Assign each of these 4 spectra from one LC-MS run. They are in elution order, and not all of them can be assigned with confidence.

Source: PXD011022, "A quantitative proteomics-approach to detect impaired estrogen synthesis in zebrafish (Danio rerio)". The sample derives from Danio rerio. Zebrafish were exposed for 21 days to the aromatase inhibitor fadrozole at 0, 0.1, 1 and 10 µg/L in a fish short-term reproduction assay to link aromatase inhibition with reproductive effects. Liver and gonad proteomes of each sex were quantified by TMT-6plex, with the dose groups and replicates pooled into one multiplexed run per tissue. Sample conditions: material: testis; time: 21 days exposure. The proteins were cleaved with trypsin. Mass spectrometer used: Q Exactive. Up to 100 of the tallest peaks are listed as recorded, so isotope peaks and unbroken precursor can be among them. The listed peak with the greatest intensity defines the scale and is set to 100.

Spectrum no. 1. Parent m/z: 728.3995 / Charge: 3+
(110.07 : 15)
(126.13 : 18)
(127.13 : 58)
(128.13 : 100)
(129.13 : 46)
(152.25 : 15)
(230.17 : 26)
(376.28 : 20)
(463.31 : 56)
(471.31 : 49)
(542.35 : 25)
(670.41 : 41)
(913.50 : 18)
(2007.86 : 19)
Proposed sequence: [+229.1629]-LQAQQDAVNIIC[+57.0215]HSK[+229.1629]
Confidence: 90%
Formula: C88[13C]8H161N25[15N]2O28S
Monoisotopic mass: 2182.1934 Da
Explained intensity: 93%
Backbone bonds with an ion: 6 of 14
Peaks accounted for: tag reporter = 128.13, tag reporter = 127.13, y2 = 463.31, b2 = 471.31, tag reporter = 129.13, b4 = 670.41, whole tag = 230.17, b3 = 542.35, y1 = 376.28, b6 = 913.50, tag reporter = 126.13, immonium H = 110.07

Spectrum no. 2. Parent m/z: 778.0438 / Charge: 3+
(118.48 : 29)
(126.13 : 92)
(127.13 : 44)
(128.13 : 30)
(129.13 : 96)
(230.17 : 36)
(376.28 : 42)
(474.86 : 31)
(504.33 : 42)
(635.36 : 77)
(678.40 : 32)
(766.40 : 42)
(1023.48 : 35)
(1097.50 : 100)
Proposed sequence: [+229.1629]-YLEMC[+57.0215]GNIVDDDSSQK[+229.1629]
Confidence: 90%
Formula: C92[13C]8H160N22[15N]2O35S2
Monoisotopic mass: 2331.1128 Da
Explained intensity: 92%
Backbone bonds with an ion: 7 of 15
Peaks accounted for: b7 = 1097.50, tag reporter = 129.13, tag reporter = 126.13, b3 = 635.36, tag reporter = 127.13, y2 = 504.33, b4 = 766.40, y1 = 376.28, whole tag = 230.17, y7 = 1023.48, y4 = 678.40, tag reporter = 128.13

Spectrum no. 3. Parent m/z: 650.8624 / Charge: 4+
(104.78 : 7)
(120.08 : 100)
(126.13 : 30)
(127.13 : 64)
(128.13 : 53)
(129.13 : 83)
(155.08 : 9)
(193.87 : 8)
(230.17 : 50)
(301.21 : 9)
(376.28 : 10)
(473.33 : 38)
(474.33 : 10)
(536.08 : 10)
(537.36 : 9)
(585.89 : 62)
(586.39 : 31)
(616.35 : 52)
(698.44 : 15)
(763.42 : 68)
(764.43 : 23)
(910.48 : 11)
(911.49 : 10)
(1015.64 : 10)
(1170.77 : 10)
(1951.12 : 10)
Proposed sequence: [+229.1629]-AVSEFFSSSC[+57.0215]VPGVSK[+229.1629]PK[+229.1629]
Confidence: 90%
Formula: C109[13C]12H193N24[15N]3O33S
Monoisotopic mass: 2599.4288 Da
Explained intensity: 94%
Backbone bonds with an ion: 8 of 17
Peaks accounted for: immonium F = 120.08, tag reporter = 129.13, b5 = 763.42, tag reporter = 127.13, y7^2 = 585.89, tag reporter = 128.13, b4 = 616.35, whole tag = 230.17, y2 = 473.33, y7^2+i = 586.39, tag reporter = 126.13, b5+i = 764.43, int PGVSK[+229.1629] = 698.44, b6 = 910.48, y1 = 376.28, y7 = 1170.77, y2+i = 474.33, b6+i = 911.49, b1 = 301.21, int PG = 155.08, y6^2 = 537.36

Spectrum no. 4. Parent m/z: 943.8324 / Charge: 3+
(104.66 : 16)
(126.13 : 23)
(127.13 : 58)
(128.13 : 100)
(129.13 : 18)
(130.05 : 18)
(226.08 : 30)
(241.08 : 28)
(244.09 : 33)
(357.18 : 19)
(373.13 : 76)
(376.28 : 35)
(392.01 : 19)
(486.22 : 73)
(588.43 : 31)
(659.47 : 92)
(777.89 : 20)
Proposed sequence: [+42.0106]-SENILQDLEMVTC[+57.0215]TAPVNIAVIK[+229.1629]
Confidence: 60%
Next best: other, 40%
Peaks accounted for: tag reporter = 128.13, y4 = 659.47, b3 = 373.13, b4 = 486.22, tag reporter = 127.13, y1 = 376.28, int EN = 244.09, y3 = 588.43, int EN-H2O = 226.08, b2-H2O = 241.08, tag reporter = 126.13, int ENI = 357.18, tag reporter = 129.13